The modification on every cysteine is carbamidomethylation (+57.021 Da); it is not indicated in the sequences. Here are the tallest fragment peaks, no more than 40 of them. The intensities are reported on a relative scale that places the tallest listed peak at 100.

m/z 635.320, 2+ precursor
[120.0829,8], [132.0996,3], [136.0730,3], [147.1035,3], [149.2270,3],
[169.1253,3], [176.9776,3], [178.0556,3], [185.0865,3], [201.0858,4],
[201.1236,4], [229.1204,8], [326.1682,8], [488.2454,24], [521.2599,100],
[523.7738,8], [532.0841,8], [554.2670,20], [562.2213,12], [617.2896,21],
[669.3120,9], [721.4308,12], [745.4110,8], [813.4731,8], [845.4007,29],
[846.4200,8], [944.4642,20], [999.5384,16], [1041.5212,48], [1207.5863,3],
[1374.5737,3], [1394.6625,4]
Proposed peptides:
#1 DIPVDIEPTDR 99%
Mods: none
Chemical formula: C54H88N14O21
Matched intensity: 62%
Bond coverage: 5 of 10
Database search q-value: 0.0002
Neutral mass: 1268.625 Da
What each peak is:
- y4, 488.2454
- y5, 617.2896
- y7, 845.4007
- y8, 944.4642
- y9, 1041.5212
- y9++, 521.2599
- b2, 229.1204
- b3, 326.1682
- a2, 201.1236

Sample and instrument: Recorded for this sample: organism: Schwanniomyces etchellsii; strain: CECT 11406; material: yeast cells. The sample was digested using trypsin. The measurements were made on TripleTOF 6600+.